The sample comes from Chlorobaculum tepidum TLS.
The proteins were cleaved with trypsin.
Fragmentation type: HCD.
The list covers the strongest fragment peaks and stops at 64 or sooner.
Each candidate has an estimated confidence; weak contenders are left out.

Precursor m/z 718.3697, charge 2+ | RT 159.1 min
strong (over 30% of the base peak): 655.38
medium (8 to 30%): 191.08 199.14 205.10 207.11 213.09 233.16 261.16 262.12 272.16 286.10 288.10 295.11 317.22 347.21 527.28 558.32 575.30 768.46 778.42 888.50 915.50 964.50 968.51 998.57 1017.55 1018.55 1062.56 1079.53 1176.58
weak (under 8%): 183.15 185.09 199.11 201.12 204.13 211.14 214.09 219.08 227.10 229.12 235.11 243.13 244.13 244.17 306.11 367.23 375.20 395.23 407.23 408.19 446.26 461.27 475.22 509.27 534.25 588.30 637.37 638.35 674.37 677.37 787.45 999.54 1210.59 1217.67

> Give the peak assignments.
y2 +GK = 204.13, y3 +I = 317.22, y4 +E = 446.26, y5 +E = 575.30, y6 +V = 674.37, y7 +L = 787.45, y8 +T = 888.50, y9 +E = 1017.55, y9^2+ = 509.27, y11 +SI = 1217.67, b2 +MS = 219.08, b3 +S = 306.11, y9-18 = 999.54, b3-18 = 288.10, a2 = 191.08, y9 iso1 = 1018.55

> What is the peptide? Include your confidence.
MSSIETLVEEIGK, 0.99
Another precursor seems to contribute: GFGIFM(+15.99)LPPSINK, charge 2, m/z 718.88; its peaks: b2 = 205.10, y2 = 261.16, b3 = 262.12, b4 = 375.20, y4 = 461.27, y5 = 558.32, y6 = 655.38, y7 = 768.46, y8 = 915.50, y9 = 1062.56